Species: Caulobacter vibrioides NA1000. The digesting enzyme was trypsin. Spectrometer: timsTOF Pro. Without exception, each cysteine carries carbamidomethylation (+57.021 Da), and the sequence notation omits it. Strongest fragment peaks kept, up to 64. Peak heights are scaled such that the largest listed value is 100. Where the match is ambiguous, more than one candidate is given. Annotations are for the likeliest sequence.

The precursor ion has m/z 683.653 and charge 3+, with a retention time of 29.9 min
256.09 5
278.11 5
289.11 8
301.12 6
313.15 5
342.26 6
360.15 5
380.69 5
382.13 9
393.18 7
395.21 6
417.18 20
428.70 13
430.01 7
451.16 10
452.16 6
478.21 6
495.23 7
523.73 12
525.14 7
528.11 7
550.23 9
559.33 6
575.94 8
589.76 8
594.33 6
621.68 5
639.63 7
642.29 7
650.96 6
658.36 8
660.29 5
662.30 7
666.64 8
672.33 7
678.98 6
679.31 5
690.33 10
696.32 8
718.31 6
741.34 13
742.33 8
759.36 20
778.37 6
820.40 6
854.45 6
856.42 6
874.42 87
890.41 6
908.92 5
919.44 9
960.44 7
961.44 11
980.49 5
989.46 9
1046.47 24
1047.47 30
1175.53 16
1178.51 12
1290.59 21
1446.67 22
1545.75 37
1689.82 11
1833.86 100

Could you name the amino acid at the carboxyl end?
R, that is, arginine.

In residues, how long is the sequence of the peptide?
Number of residues: 21.

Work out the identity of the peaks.
690.33,y6
874.42,y8
989.46,y9
495.23,y9²⁺
1046.47,y10
523.73,y10²⁺
1290.59,y12
1446.67,y14
1545.75,y15
1689.82,y17
1833.86,y19
360.15,b4
660.29,b8
759.36,b9
1175.53,b13
395.21,y3-H2O
672.33,y6-H2O
856.42,y8-H2O
428.70,y8-H2O²⁺
908.92,y19-NH3²⁺
256.09,b3-NH3
642.29,b8-H2O
741.34,b9-H2O
742.33,b9-NH3
278.11,int GGY
289.11,int GSGS
1047.47,y10 M+1

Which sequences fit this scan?
SQGSGSVGVLMGDPSGGYHTR
How sure: 99%

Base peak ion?
The peak at m/z 1833.86 belongs to y19, i.e. the last 19 residues (GSGSVGVLMGDPSGGYHTR), charge 1+.